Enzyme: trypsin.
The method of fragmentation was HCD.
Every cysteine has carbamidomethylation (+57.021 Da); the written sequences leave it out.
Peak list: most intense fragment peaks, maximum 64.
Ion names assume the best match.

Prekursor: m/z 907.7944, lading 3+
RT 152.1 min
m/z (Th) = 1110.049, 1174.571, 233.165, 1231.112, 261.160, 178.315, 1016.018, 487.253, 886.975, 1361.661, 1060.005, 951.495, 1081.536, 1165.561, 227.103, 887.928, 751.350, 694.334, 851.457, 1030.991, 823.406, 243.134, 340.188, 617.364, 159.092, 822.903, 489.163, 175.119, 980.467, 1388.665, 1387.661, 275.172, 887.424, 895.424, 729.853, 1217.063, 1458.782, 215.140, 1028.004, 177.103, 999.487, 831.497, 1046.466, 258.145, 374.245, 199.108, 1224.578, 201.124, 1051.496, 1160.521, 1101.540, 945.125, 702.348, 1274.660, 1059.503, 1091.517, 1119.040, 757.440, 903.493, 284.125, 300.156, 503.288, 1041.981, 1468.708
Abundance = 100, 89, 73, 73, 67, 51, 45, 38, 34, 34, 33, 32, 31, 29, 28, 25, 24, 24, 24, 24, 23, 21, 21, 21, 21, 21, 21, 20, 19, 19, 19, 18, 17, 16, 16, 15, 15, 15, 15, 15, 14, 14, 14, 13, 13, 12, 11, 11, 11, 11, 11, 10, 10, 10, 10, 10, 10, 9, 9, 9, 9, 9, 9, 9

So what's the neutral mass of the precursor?
2720.361 Da, found by subtracting 1.00728 from the m/z and multiplying the difference by 3.

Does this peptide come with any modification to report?
No.

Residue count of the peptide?
A total of 24 residues.

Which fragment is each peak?
175.119 = y1, 903.493 = y7, 1274.660 = y10, 1458.782 = y12, 851.457 = y15(2+), 886.975 = y16(2+), 951.495 = y17(2+), 1016.018 = y18(2+), 1081.536 = y19(2+), 1110.049 = y20(2+), 1174.571 = y21(2+), 1231.112 = y22(2+), 261.160 = b2, 374.245 = b3, 503.288 = b4, 1101.540 = y20-NH3(2+), 1165.561 = y21-H2O(2+), 233.165 = a2, 215.140 = int(IE-CO), 243.134 = int(IE), 258.145 = int(EK), 300.156 = int(IEG)

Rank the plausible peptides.
FIIEGMEEAGSVALEELVEKEKDR
Match probability: 99%
Other candidates: none

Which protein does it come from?
Beta-Ala-His dipeptidase (CNDP1, Q96KN2), residues 193 to 216.

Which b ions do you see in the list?
b2, b3 and b4.

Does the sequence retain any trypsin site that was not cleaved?
2 in total, after K20 and K22.

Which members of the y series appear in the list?
y1, y7, y10, y12, y15, y16, y17, y18, y19, y20, y21 and y22.